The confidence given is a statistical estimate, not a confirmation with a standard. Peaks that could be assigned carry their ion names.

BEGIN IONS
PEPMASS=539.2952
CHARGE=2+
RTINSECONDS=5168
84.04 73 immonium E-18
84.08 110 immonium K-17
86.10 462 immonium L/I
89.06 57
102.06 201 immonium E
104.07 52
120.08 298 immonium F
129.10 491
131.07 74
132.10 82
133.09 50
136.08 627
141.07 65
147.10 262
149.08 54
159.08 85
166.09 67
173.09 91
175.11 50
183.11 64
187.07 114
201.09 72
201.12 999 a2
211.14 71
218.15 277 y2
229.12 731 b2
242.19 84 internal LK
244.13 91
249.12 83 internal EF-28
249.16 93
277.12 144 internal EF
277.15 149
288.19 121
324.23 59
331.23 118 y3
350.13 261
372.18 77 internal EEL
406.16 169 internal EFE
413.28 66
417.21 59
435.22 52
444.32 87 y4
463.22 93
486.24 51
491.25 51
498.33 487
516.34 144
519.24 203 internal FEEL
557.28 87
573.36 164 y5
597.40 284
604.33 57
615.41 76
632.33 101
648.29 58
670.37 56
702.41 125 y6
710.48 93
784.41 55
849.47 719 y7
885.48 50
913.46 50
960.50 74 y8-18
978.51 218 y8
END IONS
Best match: VEFEELLKA - very high
Modified residues: none; Monoisotopic mass: 1076.5754 Da; Bonds covered: 7 of 8; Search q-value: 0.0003; Protein: Splicing factor 3A subunit 3 (SF3A3, Q12874); Residues: 108-116; Organism: Homo sapiens; Measured neutral mass: 1076.576 Da; Residues whose order the peaks leave open: K8-A9

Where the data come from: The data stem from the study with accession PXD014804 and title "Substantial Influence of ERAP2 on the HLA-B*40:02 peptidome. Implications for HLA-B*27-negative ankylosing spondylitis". The sample was taken from Homo sapiens. The sample: strain: HMy2.C1R transfected with HLA-B*40:02; material: B lymphoblastoid cells; extract: HLA class I-bound peptides (W6/32 immunoaffinity, acid elution). No protease digestion was performed before the peptides were measured. Recorded with HCD fragmentation (instrument: Q Exactive).